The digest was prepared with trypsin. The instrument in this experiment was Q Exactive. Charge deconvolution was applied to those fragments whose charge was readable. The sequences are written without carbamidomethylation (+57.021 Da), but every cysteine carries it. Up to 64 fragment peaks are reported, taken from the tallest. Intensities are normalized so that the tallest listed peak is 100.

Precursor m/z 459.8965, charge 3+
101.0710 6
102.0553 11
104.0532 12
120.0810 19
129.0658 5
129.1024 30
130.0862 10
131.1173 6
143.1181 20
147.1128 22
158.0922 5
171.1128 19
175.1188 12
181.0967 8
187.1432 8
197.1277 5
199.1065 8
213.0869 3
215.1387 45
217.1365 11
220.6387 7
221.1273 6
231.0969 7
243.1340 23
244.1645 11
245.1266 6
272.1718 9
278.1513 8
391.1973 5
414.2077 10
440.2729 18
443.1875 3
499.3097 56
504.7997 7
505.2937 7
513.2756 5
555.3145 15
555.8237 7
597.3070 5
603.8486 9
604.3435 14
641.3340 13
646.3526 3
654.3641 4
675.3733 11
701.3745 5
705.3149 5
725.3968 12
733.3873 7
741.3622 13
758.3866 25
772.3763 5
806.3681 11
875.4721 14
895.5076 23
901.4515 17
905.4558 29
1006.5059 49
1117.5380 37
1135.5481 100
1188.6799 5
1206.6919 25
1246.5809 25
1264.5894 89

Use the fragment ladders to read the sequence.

Neutral precursor mass: 1376.668 Da, from m/z 459.8965 at charge 3+.

The y-ion series, read from the C-terminus, with a start of 19.018 (water plus a proton):
y1 175.1188: +156.1010 = R
y2 272.1718: +97.0530 = P
y4 499.3097: +227.1379 = a gap consistent with A + R, or L/I + N, or Q + V
y6 701.3745: +202.0648 = a gap consistent with A + M, or D + S
y7 758.3866: +57.0121 = G
y8 905.4558: +147.0692 = F
y9 1006.5059: +101.0501 = T
y10 1135.5481: +129.0422 = E
y11 1264.5894: +129.0413 = E
From the last y ion to the intact peptide (MH+): 113.09 = L/I

Result: LEETFG[202.0648 Da][227.1379 Da]PR, incomplete where a mass is shown. L = Leu or Ile.

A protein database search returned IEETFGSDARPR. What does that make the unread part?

202.0648 Da is SD, whose residues add up to 202.059.
227.1379 Da is AR, whose residues add up to 227.138.
Calculated mass 1376.668 Da; observed 1376.668 Da.

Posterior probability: 99%
Fragment ions: 102.0553 = imm E; 120.0810 = imm F; 158.0922 = y1-NH3; 175.1188 = y1; 213.0869 = internal-ET-H2O; 215.1387 = a2; 231.0969 = internal-ET; 243.1340 = b2; 272.1718 = y2; 499.3097 = y4; 597.3070 = y5-NH3; 701.3745 = y6; 741.3622 = y7-NH3; 758.3866 = y7; 905.4558 = y8; 1006.5059 = y9; 1117.5380 = y10-H2O; 1135.5481 = y10; 1246.5809 = y11-H2O; 1264.5894 = y11